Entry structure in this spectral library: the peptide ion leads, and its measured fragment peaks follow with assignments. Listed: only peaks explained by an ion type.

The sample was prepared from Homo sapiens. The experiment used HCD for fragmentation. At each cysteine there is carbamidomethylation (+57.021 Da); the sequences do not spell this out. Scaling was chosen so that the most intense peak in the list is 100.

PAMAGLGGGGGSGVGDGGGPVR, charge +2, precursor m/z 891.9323
<peaks>
m/z=141.103, I=11 a2
m/z=169.098, I=42 b2
m/z=175.120, I=19 y1
m/z=300.139, I=31 b3
m/z=343.181, I=7 a4
m/z=371.175, I=19 b4
m/z=428.198, I=18 b5
m/z=513.287, I=19 a6
m/z=541.282, I=19 b6
m/z=542.306, I=40 y6
m/z=714.354, I=22 y8
m/z=807.888, I=8 y20^2+
m/z=870.445, I=15 y10
m/z=882.922, I=11 parent-18^2+
m/z=883.429, I=14 parent-17^2+
m/z=957.475, I=7 y11
m/z=1014.496, I=8 y12
m/z=1069.508, I=3 b14
m/z=1071.522, I=14 y13
m/z=1128.543, I=17 y14
m/z=1185.562, I=29 y15
m/z=1242.586, I=100 y16
m/z=1355.676, I=12 y17
m/z=1412.690, I=35 y18
m/z=1483.725, I=14 y19
m/z=1484.732, I=14 y19 13C
m/z=1614.778, I=3 y20
</peaks>
Estimated confidence: very strong